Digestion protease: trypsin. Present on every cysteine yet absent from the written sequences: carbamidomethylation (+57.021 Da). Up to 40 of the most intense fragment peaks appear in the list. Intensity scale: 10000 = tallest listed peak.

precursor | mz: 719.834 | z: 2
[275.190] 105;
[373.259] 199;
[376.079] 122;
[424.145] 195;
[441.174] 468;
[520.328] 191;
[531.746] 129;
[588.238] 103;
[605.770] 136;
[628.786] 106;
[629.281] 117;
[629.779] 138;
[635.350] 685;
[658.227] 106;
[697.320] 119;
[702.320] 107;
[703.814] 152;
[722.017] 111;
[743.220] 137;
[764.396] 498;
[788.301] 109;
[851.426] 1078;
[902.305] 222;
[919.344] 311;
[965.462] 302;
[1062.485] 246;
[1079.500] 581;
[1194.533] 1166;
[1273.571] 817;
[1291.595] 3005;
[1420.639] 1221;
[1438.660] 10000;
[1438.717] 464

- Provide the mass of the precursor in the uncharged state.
  By the relation M = (m/z − 1.00728) × 2, M is 1437.653 Da.

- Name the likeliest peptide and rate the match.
  - FPDNNSEDFVVR 99%

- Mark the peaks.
  373.26,y3
441.17,int(PDNN)
520.33,y4
531.75,y9-NH3++
588.24,b5
635.35,y5
764.40,y6
851.43,y7
902.31,b8-NH3
919.34,b8
965.46,y8
1062.49,y9-NH3
1079.50,y9
1194.53,y10
1273.57,y11-H2O
1291.60,y11
1438.66,precursor

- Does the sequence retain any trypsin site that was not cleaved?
  Zero.